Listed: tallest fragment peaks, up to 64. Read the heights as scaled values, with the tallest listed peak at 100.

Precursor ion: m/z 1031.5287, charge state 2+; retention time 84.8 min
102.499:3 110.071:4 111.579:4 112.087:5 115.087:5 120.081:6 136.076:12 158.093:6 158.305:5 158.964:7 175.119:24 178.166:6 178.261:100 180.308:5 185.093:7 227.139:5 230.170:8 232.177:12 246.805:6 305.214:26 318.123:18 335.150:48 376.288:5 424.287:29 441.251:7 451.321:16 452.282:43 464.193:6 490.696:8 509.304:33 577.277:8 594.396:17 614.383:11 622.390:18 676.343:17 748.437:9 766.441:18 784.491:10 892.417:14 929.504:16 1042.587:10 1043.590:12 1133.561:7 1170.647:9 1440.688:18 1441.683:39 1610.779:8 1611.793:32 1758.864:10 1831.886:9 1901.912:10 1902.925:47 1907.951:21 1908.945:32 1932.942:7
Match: [TMTpro]-FGIGSYLQSEVIEC[Carbamidomethyl]R (90%)
Elemental formula: C85[13C]7H145N21[15N]2O28S
Calculated monoisotopic mass: 2061.0526 Da
Precursor mass error: -4.7 ppm
Matched intensity: 50%
Bonds covered: 12 of 14
Protein: Titin (Ttn, A2ASS6)
Neutral mass: 2061.043 Da
Assigned peaks: imm. R-NH3 112.087, imm. F 120.081, imm. Y 136.076, y1-NH3 158.093, y1 175.119, intact tag 305.214, y2-NH3 318.123, y2 335.150, a1 424.287, b1 452.282, y3 464.193, b2 509.304, y4 577.277, a3 594.396, b3 622.390, y5 676.343, b5-H2O 748.437, b5 766.441, y7 892.417, b6 929.504, b7 1042.587, b7 isotope 1043.590, y9 1133.561, b8 1170.647, y12 1440.688, y14 1610.779

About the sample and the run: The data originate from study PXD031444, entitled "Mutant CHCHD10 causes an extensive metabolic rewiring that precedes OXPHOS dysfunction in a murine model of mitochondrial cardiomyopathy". This one is from Mus musculus. The sample: material: heart. Digested with trypsin. Which instrument and fragmentation? Orbitrap Fusion Lumos and HCD.